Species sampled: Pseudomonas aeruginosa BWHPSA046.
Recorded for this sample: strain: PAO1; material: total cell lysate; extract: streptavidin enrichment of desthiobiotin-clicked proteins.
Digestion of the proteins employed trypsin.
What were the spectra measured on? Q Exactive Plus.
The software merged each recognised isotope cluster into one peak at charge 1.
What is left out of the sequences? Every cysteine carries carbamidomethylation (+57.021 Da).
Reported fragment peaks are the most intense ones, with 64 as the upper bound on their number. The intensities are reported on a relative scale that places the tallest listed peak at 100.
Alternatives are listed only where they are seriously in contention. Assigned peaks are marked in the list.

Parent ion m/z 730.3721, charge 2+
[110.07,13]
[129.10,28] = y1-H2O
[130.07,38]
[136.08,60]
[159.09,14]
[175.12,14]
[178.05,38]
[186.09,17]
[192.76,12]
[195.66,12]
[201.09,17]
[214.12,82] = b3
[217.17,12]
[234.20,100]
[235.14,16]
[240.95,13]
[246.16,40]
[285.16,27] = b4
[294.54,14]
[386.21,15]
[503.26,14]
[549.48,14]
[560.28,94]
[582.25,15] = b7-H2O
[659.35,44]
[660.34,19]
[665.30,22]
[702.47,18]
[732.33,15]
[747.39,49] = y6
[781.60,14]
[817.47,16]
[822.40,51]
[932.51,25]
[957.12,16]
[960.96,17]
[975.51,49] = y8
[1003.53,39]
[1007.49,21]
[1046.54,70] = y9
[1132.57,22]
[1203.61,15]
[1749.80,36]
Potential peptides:
  GGVAEADIATQEK[+43.0058]K (unlikely)
Observed mass: 1458.730 Da